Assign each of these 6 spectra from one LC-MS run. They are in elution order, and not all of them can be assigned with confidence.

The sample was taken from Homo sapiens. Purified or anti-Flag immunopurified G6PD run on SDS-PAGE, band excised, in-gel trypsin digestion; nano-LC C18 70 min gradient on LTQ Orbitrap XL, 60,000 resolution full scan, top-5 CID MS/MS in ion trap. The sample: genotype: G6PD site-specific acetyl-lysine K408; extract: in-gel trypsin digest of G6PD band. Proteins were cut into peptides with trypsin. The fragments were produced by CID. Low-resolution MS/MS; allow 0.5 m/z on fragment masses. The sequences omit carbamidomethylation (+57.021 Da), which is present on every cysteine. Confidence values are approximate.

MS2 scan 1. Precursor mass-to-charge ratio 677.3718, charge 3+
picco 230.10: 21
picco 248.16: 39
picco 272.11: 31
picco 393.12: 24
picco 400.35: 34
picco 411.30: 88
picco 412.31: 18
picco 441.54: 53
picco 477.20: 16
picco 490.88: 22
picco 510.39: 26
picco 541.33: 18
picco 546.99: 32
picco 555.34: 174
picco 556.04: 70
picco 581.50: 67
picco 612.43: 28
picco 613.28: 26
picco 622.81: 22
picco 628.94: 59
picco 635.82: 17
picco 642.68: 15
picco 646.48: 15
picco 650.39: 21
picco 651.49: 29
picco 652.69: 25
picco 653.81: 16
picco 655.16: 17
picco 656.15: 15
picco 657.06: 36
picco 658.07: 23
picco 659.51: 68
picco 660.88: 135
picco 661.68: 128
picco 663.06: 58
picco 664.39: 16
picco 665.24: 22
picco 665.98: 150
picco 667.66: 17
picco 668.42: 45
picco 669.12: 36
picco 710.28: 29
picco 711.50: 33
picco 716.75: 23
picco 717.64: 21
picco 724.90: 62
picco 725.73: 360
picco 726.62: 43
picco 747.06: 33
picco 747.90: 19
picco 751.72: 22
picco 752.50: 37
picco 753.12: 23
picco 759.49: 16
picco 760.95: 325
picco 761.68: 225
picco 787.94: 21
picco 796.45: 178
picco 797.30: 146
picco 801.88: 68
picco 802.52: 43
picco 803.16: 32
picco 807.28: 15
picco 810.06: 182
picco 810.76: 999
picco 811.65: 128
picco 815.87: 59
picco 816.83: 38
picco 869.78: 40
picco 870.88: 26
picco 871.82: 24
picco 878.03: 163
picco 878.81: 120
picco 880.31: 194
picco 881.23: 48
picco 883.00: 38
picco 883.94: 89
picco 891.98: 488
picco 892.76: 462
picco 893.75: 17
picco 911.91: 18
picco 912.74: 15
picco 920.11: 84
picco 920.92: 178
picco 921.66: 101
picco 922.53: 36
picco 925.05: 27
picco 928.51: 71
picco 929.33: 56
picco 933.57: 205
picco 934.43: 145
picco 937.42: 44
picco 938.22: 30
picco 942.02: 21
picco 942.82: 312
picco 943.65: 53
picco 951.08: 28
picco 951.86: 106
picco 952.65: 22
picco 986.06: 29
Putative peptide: RN(deam)ELVIRVQPNEAVYTK
Certainty: 0.55
Also possible: RNELVIRVQ(deam)PNEAVYTK [0.20]
Fragment annotation (best match):
248.16,y2
272.11,b2
411.30,y3
412.31,y3+i
510.39,y4
555.34,b9^2
660.88,b11^2
710.28,y6
725.73,b12^2
760.95,b13^2
810.76,b14^2
880.31,y15^2
891.98,b15^2
921.66,y8
922.53,y8+i
933.57,b16-H2O^2
942.82,b16^2

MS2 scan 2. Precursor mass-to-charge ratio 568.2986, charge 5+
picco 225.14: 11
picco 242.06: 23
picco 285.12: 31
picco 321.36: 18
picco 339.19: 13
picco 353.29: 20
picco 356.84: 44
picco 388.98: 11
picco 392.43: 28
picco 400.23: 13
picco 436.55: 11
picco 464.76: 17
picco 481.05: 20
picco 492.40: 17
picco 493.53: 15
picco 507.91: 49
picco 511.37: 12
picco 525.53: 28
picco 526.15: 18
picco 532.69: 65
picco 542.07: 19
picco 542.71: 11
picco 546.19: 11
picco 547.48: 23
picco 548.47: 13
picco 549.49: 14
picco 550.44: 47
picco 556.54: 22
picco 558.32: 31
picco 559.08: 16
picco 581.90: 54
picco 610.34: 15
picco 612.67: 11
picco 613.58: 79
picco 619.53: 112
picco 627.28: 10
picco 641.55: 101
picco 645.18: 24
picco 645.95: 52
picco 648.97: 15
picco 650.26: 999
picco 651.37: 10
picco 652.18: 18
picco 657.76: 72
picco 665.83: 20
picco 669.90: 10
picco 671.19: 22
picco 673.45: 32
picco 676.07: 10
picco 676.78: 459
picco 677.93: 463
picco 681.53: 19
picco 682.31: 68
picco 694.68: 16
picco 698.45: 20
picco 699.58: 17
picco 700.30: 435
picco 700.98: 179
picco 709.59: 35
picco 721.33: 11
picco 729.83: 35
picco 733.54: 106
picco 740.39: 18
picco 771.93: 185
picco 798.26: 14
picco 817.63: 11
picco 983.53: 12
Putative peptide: LQFHDVAGDIFHQQCKRNE(me)LVIR
Certainty: 0.50
Also possible: LQFHDVAGDIFHQQCK(me)RNELVIR [0.15]; LQFHDVAGDIFHQQCKR(me)NELVIR [0.15]
Fragment annotation (best match):
242.06,b2
641.55,b5
676.78,y16^3
700.30,y17^3
733.54,y18^3

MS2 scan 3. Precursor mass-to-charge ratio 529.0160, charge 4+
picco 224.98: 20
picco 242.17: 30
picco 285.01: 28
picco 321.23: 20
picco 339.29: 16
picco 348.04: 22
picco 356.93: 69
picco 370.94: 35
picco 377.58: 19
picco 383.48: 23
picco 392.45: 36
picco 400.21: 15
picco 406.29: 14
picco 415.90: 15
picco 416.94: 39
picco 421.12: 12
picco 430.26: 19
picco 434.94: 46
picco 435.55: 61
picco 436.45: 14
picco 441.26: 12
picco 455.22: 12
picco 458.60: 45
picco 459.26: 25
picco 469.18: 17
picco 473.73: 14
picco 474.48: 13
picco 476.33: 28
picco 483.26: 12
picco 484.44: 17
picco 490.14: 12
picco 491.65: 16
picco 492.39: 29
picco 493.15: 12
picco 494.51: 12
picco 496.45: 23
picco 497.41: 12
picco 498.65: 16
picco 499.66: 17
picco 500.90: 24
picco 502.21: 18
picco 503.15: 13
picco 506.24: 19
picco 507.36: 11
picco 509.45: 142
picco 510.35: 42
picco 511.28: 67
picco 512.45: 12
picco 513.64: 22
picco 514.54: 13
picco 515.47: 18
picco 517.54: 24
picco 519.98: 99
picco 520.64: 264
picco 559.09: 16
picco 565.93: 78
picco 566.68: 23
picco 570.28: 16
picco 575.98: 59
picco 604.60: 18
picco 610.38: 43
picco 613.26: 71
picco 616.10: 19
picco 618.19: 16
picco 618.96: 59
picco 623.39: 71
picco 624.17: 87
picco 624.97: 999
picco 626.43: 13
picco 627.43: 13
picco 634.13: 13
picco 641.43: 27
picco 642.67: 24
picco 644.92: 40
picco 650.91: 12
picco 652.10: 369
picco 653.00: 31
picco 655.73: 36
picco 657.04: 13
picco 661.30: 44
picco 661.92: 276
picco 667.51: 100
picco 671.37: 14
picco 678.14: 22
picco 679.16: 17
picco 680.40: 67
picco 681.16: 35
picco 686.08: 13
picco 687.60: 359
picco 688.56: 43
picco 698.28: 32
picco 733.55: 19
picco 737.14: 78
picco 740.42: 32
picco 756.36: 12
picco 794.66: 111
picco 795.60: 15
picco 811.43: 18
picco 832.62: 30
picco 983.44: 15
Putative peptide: LQFHDVAGDIFHQQCK(me)R
Certainty: 0.80
Also possible: LQFHDVAGDIFHQQCKR(me) [0.05]
Fragment annotation (best match):
242.17,b2
492.39,b9^2
509.45,y7^2
565.93,y8^2
624.17,b5-NH3
624.97,y15^3
641.43,b5
652.10,y10^2
667.51,y16^3
687.60,y11^2
740.42,b6
794.66,y13^2

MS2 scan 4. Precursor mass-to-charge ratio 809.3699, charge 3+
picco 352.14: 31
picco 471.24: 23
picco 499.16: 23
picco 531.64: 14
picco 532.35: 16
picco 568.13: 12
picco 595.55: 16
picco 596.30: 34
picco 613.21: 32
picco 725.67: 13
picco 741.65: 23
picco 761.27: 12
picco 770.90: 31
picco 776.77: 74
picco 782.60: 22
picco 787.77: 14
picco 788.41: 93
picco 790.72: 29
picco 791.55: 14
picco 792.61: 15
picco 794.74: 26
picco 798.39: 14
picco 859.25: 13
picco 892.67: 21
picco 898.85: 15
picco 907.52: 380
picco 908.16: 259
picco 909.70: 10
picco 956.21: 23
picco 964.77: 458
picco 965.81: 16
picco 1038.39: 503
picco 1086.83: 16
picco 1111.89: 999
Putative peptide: GM(ox)FFNPEESELDLTYGNRYK
Certainty: 0.90
Also possible: none
Fragment annotation:
352.14,b3
471.24,a4
499.16,b4
596.30,b5-NH3
613.21,b5
741.65,y18^3
790.72,y19^3
794.74,y13^2
907.52,y15^2
964.77,y16^2
1038.39,y17^2 or b9-NH3
1111.89,y18^2

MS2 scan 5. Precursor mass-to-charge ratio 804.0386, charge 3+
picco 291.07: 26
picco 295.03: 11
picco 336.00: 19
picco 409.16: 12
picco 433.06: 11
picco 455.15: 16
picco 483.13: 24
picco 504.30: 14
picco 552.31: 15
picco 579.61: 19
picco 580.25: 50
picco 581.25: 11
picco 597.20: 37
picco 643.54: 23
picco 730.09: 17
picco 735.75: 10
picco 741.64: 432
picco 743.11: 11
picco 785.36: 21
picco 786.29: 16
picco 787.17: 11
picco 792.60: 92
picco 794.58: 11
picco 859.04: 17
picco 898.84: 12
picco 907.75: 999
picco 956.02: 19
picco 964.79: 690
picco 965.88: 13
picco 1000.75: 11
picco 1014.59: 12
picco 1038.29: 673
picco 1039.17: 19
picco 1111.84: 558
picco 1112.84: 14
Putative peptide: GMFFNPEESELDLTYGNRYK
Certainty: 0.99
Also possible: none
Fragment annotation:
291.07,y4^2
483.13,b4
580.25,y4
581.25,y4+i
597.20,b5
643.54,y16^3
741.64,y18^3
907.75,y15^2
964.79,y16^2
1038.29,y17^2
1111.84,y18^2

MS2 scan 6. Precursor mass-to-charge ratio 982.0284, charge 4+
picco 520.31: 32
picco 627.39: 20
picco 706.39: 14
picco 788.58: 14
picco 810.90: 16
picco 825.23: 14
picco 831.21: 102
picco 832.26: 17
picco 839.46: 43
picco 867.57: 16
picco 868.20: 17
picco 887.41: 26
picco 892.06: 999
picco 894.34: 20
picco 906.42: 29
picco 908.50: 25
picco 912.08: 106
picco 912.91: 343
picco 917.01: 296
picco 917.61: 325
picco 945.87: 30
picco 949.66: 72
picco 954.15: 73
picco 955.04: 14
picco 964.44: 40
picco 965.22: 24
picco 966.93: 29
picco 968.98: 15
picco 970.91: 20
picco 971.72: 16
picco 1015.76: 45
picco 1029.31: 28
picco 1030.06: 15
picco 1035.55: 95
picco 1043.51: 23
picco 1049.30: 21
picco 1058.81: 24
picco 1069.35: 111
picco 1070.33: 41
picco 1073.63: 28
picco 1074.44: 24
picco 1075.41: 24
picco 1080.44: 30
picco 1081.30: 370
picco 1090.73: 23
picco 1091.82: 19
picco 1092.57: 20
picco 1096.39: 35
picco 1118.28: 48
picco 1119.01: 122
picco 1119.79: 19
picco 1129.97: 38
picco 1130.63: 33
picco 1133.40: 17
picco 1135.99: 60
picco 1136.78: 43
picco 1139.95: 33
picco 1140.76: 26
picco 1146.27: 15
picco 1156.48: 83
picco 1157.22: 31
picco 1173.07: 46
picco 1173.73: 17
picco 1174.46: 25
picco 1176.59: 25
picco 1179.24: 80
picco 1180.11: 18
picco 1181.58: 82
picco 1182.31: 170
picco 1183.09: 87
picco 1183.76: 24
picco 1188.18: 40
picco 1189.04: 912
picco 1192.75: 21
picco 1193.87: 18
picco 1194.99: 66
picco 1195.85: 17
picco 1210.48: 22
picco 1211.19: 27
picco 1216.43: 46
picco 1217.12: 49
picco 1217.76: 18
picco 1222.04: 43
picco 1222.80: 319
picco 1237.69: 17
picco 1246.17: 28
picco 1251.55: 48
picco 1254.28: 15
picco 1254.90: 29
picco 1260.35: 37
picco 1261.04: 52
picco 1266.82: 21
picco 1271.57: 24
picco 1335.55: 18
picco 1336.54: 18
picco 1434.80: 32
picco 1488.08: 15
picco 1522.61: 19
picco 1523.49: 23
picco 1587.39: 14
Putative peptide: IFTPLLHQIELEKPKPIPYIYGSRGPTEADELMK selected as M+1
Certainty: 0.80
Also possible: none
Fragment annotation:
520.31,y4
1069.35,y19^2
1181.58,y21^2
1192.75,b10
1193.87,b10+i
1434.80,b12